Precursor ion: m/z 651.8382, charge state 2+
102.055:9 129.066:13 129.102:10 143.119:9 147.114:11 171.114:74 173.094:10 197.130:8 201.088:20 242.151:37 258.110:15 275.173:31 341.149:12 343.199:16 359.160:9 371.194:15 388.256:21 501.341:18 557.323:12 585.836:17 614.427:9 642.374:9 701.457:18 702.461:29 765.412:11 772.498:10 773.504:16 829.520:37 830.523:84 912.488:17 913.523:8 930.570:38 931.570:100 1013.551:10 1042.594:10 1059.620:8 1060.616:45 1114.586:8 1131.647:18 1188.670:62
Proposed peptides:
* TSTTFDTLAFAK [0.90]
Modifications: none | Intensity explained: 6% | Protein match: DUF1640 domain-containing protein (C3Y92_15410, A0A4V0YR47) | Location: 2-13
What each peak is:
129.102,y1-H2O
147.114,y1
765.412,y7
912.488,y8
1114.586,y10
Another precursor seems to contribute: IGAETGASILLGAK (2+), giving b2 171.114, b3 242.151, y3 275.173, b4 371.194, y4 388.256, y5 501.341, y6 614.427, y7 701.457, y8 772.498, y9 829.520

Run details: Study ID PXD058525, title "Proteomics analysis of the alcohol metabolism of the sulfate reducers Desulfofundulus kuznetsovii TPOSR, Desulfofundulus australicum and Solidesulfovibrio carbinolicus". The sample: material: cells; genotype: wild type; treatment: electron donor: methanol; dose: 20 mM; medium: sulfate basal medium with cobalt and vitamin B12; time: mid-exponential phase. Proteins were digested with trypsin. Spectra from Orbitrap Exploris 480, fragmentation method HCD.